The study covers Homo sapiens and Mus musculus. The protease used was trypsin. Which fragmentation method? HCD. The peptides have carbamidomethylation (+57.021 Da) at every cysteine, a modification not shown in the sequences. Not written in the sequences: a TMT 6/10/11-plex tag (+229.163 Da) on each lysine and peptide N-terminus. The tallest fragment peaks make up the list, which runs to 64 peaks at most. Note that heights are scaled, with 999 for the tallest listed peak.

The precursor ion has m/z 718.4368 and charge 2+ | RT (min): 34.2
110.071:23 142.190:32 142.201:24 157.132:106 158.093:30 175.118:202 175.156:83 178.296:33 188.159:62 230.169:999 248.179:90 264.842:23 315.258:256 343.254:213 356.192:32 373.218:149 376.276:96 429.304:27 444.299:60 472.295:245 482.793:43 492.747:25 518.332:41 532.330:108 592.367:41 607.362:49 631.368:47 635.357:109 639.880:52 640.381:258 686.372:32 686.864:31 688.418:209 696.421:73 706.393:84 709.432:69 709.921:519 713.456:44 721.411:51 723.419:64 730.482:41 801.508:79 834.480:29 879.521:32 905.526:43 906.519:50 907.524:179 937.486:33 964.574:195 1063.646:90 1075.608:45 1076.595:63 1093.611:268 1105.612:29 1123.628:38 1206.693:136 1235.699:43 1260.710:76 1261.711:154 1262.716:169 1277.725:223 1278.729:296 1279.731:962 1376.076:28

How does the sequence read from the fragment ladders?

Since the precursor at m/z 718.4368 has charge 2+, its neutral mass is 1434.859 Da.

y series read C-terminus first; origin at water plus a proton (19.018):
y1 175.118: +156.100 = R
y3 373.218: +198.100 = a gap consistent with P + T
y4 730.482: +357.264 = K(+229.16)
y5 801.508: +71.026 = A
y6 964.574: +163.066 = Y
y7 1093.611: +129.037 = E
What remains between the final y ion and the whole peptide (MH+)? 342.26 = L/I with the terminal +229.16

b series read N-terminus first; origin at a proton (1.007):
b1 343.254: +342.247 = L/I with the terminal +229.16
b2 472.295: +129.041 = E
b3 635.357: +163.062 = Y
b4 706.393: +71.036 = A
b5 1063.646: +357.253 = K(+229.16)
Beyond the last b ion, up to the whole peptide (MH+, less water): 354.21 = a gap, not read here

That gives LEYAK[198.100 Da]R; these steps do not settle the rest. Each L may be isoleucine.

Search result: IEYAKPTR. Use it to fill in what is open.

The gap of 198.100 is PT, calculated 198.100.
Peptide mass: 1434.860 Da (calculated).

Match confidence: 0.99
Identified fragments: 230.169 cleaved tag; 709.921 prec-NH3++; 1093.611 y7; 315.258 a1; 472.295 b2; 343.254 b1; 175.118 y1; 964.574 y6; 373.218 y3; 635.357 b3; 532.330 b5++; 1063.646 b5; 706.393 b4; 801.508 y5; 709.432 prec-H2O++; 1076.595 y7-NH3; 444.299 a2; 607.362 a3; 1075.608 y7-H2O; 713.456 y4-NH3; 482.793 y6++; 592.367 internal-YAK; 730.482 y4; 356.192 y3-NH3; 158.093 y1-NH3